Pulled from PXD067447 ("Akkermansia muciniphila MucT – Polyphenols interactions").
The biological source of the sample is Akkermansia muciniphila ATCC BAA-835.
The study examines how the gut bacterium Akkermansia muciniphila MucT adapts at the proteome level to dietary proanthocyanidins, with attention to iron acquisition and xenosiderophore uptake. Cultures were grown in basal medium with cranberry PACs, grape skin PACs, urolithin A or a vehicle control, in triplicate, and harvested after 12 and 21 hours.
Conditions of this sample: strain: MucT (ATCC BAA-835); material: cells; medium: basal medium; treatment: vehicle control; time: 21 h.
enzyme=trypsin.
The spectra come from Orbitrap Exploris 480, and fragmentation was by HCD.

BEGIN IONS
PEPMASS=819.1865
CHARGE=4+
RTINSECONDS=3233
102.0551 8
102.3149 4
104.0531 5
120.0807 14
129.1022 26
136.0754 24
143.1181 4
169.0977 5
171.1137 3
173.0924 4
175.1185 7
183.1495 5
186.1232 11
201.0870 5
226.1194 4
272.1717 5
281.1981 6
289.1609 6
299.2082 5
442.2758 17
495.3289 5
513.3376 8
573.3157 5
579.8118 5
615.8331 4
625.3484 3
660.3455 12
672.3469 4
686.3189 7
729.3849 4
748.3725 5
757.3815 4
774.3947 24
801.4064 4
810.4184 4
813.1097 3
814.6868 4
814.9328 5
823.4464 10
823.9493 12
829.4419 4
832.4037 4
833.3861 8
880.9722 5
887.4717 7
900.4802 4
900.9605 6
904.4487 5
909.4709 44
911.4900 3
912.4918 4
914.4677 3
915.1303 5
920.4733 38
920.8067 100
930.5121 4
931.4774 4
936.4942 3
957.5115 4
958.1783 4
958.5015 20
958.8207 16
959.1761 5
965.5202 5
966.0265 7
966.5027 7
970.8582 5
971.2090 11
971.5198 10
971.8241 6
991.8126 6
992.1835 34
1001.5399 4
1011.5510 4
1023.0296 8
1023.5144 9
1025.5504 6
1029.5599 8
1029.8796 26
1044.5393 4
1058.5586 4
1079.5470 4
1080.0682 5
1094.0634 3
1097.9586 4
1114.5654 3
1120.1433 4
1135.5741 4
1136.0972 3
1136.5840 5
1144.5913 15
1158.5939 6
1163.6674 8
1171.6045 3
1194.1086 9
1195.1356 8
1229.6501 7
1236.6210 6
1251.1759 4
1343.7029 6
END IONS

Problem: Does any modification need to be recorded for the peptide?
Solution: No.

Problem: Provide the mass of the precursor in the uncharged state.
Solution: 3272.717 Da; that is (m/z − 1.00728) times 4.

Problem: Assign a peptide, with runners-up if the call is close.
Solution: EAYPLRSIVEANIGDVGRFAEVLNSMPAVR
P(correct): 99%
Other possibilities: nothing close

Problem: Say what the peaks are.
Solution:
y1	175.12
y4	442.28
y5	573.32
y6	660.35
y7	774.39
y8	887.47
y15++	823.45
y16++	880.97
y17++	909.47
y18++	966.03
y19++	1023.03
y20++	1058.56
y27+++	970.86
b2	201.09
b8	930.51
b9	1029.56
b10	1158.59
b10++	579.81
b11	1229.65
b12	1343.70
b12++	672.35
b15++	814.93
b19++	1044.54
b20++	1080.07
b21++	1144.59
b22++	1194.11
y17-H2O++	900.48
y17-NH3++	900.96
y18-NH3++	957.51
y21-NH3++	1114.57
b8-H2O	912.49
b9-H2O	1011.55
b21-H2O++	1135.57
a1	102.06
a2	173.09
precursor-H2O++++	814.69
imm. M	104.05
imm. F	120.08
imm. Y	136.08
y15++ isotope	823.95

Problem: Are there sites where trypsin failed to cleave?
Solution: Missed cleavages: 2; C-terminal to R6 and R18.

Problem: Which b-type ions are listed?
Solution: b2, b8, b9, b10, b11, b12, b15, b19, b20, b21 and b22.